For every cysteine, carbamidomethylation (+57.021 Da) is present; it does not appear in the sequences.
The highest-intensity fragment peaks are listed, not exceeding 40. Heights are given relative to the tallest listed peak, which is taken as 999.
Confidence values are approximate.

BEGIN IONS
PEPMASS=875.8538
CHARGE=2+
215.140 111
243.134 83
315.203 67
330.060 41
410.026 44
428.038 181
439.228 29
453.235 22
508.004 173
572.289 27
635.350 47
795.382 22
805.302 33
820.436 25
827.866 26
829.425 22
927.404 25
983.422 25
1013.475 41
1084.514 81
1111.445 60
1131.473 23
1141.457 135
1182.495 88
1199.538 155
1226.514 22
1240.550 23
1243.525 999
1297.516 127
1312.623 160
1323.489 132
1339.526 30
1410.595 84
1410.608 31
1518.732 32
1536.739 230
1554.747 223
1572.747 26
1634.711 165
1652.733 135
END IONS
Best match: EIIDAS[Phospho]DKEGMS[Phospho]PAK, probability 0.99
Elemental formula: C66H113N17O32P2S; Calculated mass: 1749.6933 Da; Share of listed intensity explained: 18%; Backbone bonds with an ion: 3 of 14; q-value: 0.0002; Protein match: Serine/threonine-protein kinase PRP4 homolog (PRP4K, Q13523); Position in protein: 82-96; Organism: Homo sapiens; Order not fixed by the main ion series: E1-I2, I3-D7, K8-S12, P13-K15
Matched peaks:
315.203 → y3+ +PAK
927.404 → y8+
243.134 → b2+ +EI
572.289 → y6-H3PO4+
829.425 → y8-H3PO4+
1111.445 → y10-H3PO4+
1182.495 → y11-H3PO4+
1297.516 → y12-H3PO4+
1410.595 → y13-H3PO4+
453.235 → b4-H2O+
215.140 → a2+

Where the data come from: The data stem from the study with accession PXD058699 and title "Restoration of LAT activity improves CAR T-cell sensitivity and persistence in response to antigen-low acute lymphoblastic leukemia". Sample organism: Homo sapiens. The proteins were cleaved with trypsin. MS used: Q Exactive HF-X. Peaks come from MaxQuant's processed lists, in which most multiply charged fragments are given as 1+.